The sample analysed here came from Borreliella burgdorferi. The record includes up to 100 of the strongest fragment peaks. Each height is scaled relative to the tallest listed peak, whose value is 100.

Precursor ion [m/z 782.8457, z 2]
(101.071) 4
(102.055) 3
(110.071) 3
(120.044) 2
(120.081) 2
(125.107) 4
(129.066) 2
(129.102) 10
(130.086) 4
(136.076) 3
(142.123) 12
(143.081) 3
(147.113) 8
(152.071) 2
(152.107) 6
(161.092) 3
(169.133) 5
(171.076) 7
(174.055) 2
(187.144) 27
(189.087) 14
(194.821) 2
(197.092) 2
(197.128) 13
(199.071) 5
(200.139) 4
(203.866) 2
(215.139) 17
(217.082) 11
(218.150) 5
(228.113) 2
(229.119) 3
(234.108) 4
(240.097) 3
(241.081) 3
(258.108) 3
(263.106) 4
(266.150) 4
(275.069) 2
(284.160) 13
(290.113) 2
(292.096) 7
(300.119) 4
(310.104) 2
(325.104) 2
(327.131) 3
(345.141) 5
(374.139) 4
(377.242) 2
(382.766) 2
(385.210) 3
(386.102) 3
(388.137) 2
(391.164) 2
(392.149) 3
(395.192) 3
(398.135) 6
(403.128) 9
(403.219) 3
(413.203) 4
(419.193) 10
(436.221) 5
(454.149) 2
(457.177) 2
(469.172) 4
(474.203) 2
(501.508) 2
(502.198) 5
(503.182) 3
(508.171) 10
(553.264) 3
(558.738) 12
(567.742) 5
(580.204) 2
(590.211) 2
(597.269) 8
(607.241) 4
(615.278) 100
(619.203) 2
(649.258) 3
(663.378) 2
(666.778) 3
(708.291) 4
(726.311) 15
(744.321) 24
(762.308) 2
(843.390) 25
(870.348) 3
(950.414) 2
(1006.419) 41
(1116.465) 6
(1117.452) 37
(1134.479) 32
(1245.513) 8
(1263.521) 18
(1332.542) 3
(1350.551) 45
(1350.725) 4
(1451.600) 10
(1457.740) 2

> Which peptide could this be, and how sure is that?
LTSEQMVEY[+79.9663]WAK [high, 99%]

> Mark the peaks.
147.113 → y(1)
218.150 → y(2)
1006.419 → y(7)
1134.479 → y(8)
567.742 → y(8)++
1263.521 → y(9)
1350.551 → y(10)
1451.600 → y(11)
726.311 → y(11)++
215.139 → b(2)
129.102 → y(1)-H2O
130.086 → y(1)-NH3
200.139 → y(2)-H2O
1116.465 → y(8)-H2O
1117.452 → y(8)-NH3
558.738 → y(8)-H2O++
1245.513 → y(9)-H2O
1332.542 → y(10)-H2O
666.778 → y(10)-H2O++
197.128 → b(2)-H2O
284.160 → b(3)-H2O
413.203 → b(4)-H2O
187.144 → a(2)
161.092 → internal TS-CO
171.076 → internal TS-H2O
189.087 → internal TS
199.071 → internal SE-H2O
217.082 → internal SE
229.119 → internal VE
240.097 → internal EQ-H2O
258.108 → internal EQ
327.131 → internal SEQ-H2O
345.141 → internal SEQ
101.071 → imm. Q
102.055 → imm. E
136.076 → imm. Y

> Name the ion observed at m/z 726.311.
m/z 726.311 is assigned as y(11)++, that is, the last 11 residues (TSEQMVEYWAK), charge 2+.